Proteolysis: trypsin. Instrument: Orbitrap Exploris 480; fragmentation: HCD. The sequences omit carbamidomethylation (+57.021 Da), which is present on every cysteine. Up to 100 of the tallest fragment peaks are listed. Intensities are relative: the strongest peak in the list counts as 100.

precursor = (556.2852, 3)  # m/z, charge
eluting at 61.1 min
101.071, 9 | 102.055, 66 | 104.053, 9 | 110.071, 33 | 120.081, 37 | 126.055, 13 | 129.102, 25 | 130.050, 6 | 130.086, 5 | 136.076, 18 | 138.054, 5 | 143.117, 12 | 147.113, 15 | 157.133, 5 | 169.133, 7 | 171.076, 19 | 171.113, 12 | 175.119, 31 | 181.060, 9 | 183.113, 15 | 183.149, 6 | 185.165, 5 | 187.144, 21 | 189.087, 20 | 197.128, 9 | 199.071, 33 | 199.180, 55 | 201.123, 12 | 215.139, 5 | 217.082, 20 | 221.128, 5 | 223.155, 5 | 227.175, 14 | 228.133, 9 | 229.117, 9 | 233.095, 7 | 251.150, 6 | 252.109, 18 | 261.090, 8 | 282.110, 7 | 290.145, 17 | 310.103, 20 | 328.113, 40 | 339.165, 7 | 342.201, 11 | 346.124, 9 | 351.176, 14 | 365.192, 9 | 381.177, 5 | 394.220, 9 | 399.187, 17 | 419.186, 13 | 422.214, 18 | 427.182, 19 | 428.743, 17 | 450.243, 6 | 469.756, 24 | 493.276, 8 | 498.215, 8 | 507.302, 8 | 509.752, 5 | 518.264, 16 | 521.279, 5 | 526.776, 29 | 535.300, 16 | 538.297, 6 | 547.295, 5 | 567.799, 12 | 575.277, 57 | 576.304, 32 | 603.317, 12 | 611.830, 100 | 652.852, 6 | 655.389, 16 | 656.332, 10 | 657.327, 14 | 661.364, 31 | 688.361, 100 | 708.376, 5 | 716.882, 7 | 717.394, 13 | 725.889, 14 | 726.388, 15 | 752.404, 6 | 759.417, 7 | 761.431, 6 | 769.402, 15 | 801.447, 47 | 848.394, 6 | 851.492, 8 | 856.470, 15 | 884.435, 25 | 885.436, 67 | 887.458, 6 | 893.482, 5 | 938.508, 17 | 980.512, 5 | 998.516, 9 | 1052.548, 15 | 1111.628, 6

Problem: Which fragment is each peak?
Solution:
- 175.12: y1
- 290.15: y2
- 419.19: y3
- 575.28: y5
- 688.36: y6
- 801.45: y7
- 938.51: y8
- 469.76: y8²⁺
- 1052.55: y9
- 526.78: y9²⁺
- 611.83: y11²⁺
- 661.36: y12²⁺
- 725.89: y13²⁺
- 769.40: y14²⁺
- 217.08: b2
- 346.12: b3
- 567.80: y10-NH3²⁺
- 603.32: y11-NH3²⁺
- 652.85: y12-NH3²⁺
- 716.88: y13-H2O²⁺
- 199.07: b2-H2O
- 328.11: b3-H2O
- 427.18: b4-H2O
- 498.22: b5-H2O
- 848.39: b8-H2O
- 102.06: a1
- 189.09: a2
- 143.12: int VA-CO
- 171.11: int VA
- 199.18: int IL-CO
- 201.12: int EV-CO
- 223.16: int HI-CO
- 227.18: int IL
- 229.12: int EV
- 251.15: int HI
- 252.11: int NH
- 351.18: int VNH
- 365.19: int NHI
- 422.21: int AVNH
- 110.07: immonium H
- 726.39: y13²⁺ 13C

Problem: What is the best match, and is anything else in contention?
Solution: ESEVAVNHILGVEDR
Confidence: 0.99

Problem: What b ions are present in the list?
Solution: b2 and b3.

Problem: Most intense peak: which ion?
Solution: m/z 688.361, ion y6, the last 6 residues (LGVEDR), charge 1+.

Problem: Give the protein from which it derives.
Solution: Dihydrolipoyl dehydrogenase (lpd, A0A6N2QZU5, Bacteroides intestinalis), residues 318 to 332; the same sequence is also encoded elsewhere (other genes: 1).

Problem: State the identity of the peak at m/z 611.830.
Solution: mz=611.830; ion=y11²⁺; description=the last 11 residues (AVNHILGVEDR), charge 2+